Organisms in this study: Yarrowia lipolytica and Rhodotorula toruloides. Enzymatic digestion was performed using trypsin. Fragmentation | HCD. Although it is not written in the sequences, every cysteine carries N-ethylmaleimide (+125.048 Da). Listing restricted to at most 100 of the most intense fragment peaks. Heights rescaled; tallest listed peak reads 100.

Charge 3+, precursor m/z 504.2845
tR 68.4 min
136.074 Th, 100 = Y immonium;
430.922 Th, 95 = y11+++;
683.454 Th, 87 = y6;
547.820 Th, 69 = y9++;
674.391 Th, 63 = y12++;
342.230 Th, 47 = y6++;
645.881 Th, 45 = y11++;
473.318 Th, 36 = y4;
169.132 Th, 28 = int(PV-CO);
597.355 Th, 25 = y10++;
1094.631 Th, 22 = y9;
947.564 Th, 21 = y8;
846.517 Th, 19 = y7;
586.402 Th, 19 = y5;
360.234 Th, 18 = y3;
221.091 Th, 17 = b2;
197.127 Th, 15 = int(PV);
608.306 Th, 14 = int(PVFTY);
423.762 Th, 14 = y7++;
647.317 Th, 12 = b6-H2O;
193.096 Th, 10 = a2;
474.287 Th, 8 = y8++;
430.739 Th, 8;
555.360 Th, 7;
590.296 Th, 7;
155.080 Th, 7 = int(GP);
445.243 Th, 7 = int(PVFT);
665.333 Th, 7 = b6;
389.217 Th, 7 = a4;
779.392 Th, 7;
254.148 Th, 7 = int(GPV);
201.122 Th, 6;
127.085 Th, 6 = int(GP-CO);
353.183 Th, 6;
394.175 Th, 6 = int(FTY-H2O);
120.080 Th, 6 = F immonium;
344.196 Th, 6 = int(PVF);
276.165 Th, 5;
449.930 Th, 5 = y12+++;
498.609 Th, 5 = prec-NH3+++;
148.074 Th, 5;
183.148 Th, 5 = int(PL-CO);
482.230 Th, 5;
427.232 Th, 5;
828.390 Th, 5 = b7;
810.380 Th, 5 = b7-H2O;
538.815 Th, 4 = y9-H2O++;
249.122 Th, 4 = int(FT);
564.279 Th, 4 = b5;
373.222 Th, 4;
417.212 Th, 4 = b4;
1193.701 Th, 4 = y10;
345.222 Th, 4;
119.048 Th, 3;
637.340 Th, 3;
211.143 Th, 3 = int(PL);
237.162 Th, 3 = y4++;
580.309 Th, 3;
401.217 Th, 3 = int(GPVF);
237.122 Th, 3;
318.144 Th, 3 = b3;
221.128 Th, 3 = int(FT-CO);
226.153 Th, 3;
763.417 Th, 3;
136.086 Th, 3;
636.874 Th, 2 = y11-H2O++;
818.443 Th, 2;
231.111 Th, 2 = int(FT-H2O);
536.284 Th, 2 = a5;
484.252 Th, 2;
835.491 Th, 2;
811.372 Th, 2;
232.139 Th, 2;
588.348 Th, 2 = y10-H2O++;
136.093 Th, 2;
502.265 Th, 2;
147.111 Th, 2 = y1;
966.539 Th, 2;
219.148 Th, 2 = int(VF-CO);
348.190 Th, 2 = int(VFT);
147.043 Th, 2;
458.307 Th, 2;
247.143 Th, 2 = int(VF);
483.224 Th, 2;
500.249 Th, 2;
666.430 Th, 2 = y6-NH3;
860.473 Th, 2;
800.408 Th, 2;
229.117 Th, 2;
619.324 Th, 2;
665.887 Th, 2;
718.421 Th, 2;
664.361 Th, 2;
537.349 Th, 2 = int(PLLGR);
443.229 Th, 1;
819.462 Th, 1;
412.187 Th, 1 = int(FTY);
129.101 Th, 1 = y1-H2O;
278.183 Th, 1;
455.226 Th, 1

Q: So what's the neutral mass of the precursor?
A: The calculation (m/z − 1.00728) × 3 returns 1509.832 Da.

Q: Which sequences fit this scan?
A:
1. YGPVFTYPLLGRK (confident)